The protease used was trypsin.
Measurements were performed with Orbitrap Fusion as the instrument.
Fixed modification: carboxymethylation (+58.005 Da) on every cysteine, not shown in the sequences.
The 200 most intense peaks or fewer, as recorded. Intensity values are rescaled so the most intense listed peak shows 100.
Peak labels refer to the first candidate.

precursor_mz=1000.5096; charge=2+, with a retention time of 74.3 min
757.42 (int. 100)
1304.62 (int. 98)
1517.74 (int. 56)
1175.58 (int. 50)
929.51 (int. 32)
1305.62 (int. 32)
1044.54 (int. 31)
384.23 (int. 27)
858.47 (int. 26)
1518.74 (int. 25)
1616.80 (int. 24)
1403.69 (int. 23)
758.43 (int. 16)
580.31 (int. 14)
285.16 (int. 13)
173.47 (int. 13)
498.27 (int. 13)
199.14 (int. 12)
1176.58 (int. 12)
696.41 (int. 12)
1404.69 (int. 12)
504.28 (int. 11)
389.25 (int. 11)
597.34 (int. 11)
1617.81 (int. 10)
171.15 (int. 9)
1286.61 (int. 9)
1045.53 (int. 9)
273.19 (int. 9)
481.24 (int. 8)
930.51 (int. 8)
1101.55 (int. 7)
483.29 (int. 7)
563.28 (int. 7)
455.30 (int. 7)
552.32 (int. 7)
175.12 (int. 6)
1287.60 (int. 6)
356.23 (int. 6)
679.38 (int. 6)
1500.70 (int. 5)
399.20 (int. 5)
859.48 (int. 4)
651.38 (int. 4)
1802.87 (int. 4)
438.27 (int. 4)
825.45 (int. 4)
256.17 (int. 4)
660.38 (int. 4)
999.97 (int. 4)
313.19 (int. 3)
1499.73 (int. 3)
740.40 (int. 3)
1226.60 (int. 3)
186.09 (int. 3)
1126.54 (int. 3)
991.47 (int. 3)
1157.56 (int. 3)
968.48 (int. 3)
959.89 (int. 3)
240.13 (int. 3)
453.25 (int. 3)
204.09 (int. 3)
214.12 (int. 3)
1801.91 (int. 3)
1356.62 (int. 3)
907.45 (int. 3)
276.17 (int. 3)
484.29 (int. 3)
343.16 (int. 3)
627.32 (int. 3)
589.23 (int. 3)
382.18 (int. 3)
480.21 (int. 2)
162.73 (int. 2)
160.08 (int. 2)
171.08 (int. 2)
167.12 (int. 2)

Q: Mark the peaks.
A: y1 +R 175.12 | y2 +T 276.17 | y3 +L 389.25 | y4 +D 504.28 | y6 +GV 660.38 | y7 +P 757.42 | y8 +T 858.47 | y9 +A 929.51 | y10 +D 1044.54 | y11 +M 1175.58 | y12 +E 1304.62 | y13 +V 1403.69 | y14 +N 1517.74 | y15 +V 1616.80 | b2 +VV 199.14 | b3 +G 256.17 | b4 +Q 384.23 | b5 +V 483.29 | b6 +N 597.34 | b7 +V 696.41 | b8 +E 825.45 | y7-NH3 740.40 | y11-H2O 1157.56 | y12-H2O 1286.61 | y14-H2O 1499.73 | y14-NH3 1500.70 | b6-NH3 580.31 | b7-NH3 679.38 | a2 171.15 | a4 356.23 | a5 455.30 | int(GQ) 186.09 | int(VN) 214.12 | int(VGQ) 285.16 | int(VNV) 313.19 | int(NVE) 343.16 | int(GQVN) 399.20 | y7 iso1 758.43 | y8 iso1 859.48 | y9 iso1 930.51 | y10 iso1 1045.53 | y11 iso1 1176.58 | y12-H2O iso1 1287.60 | y12 iso1 1305.62 | y13 iso1 1404.69 | y14 iso1 1518.74 | y15 iso1 1617.81

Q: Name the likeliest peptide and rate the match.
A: VVGQVNVEMDATPGVDLTR (0.99)

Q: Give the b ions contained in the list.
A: b2, b3, b4, b5, b6, b7 and b8.

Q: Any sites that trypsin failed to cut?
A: No site was missed.

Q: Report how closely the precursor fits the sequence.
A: Theoretical m/z 1000.5095; mass error +0.1 ppm.

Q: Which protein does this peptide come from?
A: Keratin 15 (KRT15, A0A8D1U7B0), residues 359 to 377; number of other genes with the same peptide: 5.